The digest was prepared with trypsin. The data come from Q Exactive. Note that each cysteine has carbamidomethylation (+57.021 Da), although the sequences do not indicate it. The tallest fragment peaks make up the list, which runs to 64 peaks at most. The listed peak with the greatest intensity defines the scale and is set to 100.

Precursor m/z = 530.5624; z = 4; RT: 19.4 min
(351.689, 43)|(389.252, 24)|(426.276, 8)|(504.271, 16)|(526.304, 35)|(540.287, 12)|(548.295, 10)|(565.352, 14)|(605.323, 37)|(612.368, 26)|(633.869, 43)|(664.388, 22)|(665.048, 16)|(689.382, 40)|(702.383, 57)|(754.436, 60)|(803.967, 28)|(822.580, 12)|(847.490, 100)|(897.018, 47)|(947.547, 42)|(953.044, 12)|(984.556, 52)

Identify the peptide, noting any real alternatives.
  KPTVSVIQGPKPGKPTDLTR	very strong, 99%

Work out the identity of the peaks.
y3+ at 389.252, y4+ at 504.271, y5+ at 605.323, y6+ at 702.383, y6++ at 351.689, y9+ at 984.556, y12++ at 633.869, y14++ at 754.436, y15++ at 803.967, y16++ at 847.490, y17++ at 897.018, y18++ at 947.547, y19+++ at 664.388, b4+ at 426.276, b6+ at 612.368, y13-NH3++ at 689.382, p-NH3++++ at 526.304

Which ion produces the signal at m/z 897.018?
m/z 897.018 is y17++: the last 17 residues (VSVIQGPKPGKPTDLTR), charge 2+.